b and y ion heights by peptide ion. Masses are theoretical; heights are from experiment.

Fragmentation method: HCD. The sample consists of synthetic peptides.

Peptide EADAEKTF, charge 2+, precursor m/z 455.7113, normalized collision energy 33
  (166.086 1000) y1
  (201.087 110) b2
  (267.134 130) y2
  (316.114 120) b3
  (395.229 360) y3
  (524.271 270) y4
  (595.309 130) y5
  (710.336 120) y6
  (745.336 100) b7

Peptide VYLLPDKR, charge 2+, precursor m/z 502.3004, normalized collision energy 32
  (175.119 130) y1
  (258.150 110) y4^2+
  (263.139 930) b2
  (303.214 1000) y2
  (314.692 80) y5^2+
  (371.235 70) y6^2+
  (376.223 360) b3
  (418.241 30) y3
  (452.766 160) y7^2+
  (489.307 20) b4
  (515.294 770) y4
  (628.378 410) y5
  (741.462 690) y6
  (904.525 120) y7

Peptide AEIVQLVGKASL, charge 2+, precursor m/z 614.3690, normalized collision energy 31
  (132.102 140) y1
  (201.087 1000) b2
  (219.134 230) y2
  (287.682 20) y6^2+
  (290.171 40) y3
  (314.171 980) b3
  (408.253 10) y8^2+
  (413.239 270) b4
  (418.266 170) y4
  (457.787 20) y9^2+
  (469.787 20) b9^2+
  (475.287 750) y5
  (541.298 160) b5
  (574.356 580) y6
  (654.382 210) b6
  (687.440 470) y7
  (753.451 90) b7
  (810.472 40) b8
  (815.499 320) y8
  (914.567 290) y9
  (938.567 20) b9
  (1009.604 150) b10
  (1027.651 80) y10
  (1096.636 50) b11

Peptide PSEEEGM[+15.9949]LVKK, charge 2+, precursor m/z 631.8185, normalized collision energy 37
  (147.113 585) y1
  (185.092 939) b2
  (275.208 1000) y2
  (314.135 342) b3
  (374.276 342) y3
  (443.177 463) b4
  (475.255 37) y8^2+
  (487.360 256) y4
  (539.776 49) y9^2+
  (572.220 207) b5
  (583.292 159) y10^2+
  (629.241 183) b6
  (634.396 49) y5
  (691.417 378) y6
  (776.277 232) b7
  (820.460 354) y7
  (889.361 146) b8
  (949.502 329) y8
  (988.429 37) b9
  (1078.545 293) y9
  (1165.577 646) y10

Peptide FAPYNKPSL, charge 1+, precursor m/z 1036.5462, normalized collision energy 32
  (219.113 90) b2
  (316.187 400) y3
  (444.282 640) y4
  (479.229 120) b4
  (558.325 220) y5
  (593.272 140) b5
  (721.388 180) y6
  (818.441 1000) y7
  (889.478 70) y8
  (905.452 40) b8

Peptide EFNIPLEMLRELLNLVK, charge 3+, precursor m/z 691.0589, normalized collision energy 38
  (147.113 1000) y1
  (246.181 738) y2
  (277.118 690) b2
  (359.265 190) y3
  (391.161 667) b3
  (473.308 167) y4
  (504.245 24) b4
  (586.392 95) y5
  (614.876 71) y10^2+
  (679.397 95) y11^2+
  (699.476 24) y6
  (735.939 167) y12^2+
  (784.466 976) y13^2+
  (828.519 24) y7
  (841.008 71) y14^2+
  (1228.745 95) y10
  (1357.787 119) y11
  (1470.871 48) y12
  (1567.924 119) y13

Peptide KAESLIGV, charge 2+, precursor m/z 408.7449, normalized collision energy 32
  (118.086 650) y1
  (175.108 1000) y2
  (200.139 60) b2
  (288.192 50) y3
  (329.182 140) b3
  (416.214 100) b4
  (529.298 730) b5
  (642.382 180) b6
  (699.404 80) b7

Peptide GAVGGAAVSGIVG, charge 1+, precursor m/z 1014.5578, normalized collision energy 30
  (175.108 20) y2
  (228.134 50) b3
  (285.156 90) b4
  (342.177 30) b5
  (413.214 320) b6
  (432.245 20) y5
  (484.251 1000) b7
  (531.314 30) y6
  (583.320 420) b8
  (670.352 220) b9
  (727.373 240) b10
  (840.457 290) b11
  (939.526 60) b12

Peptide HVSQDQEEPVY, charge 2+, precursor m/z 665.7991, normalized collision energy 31
  (182.081 320) y1
  (237.135 20) b2
  (281.150 130) y2
  (348.159 40) b6^2+
  (378.202 690) y3
  (412.680 130) b7^2+
  (452.225 110) b4
  (477.202 190) b8^2+
  (507.245 10) y4
  (525.728 200) b9^2+
  (567.252 190) b5
  (575.262 20) b10^2+
  (695.311 260) b6
  (824.353 380) b7
  (953.396 1000) b8
  (1007.432 30) y8
  (1050.449 30) b9
  (1149.517 90) b10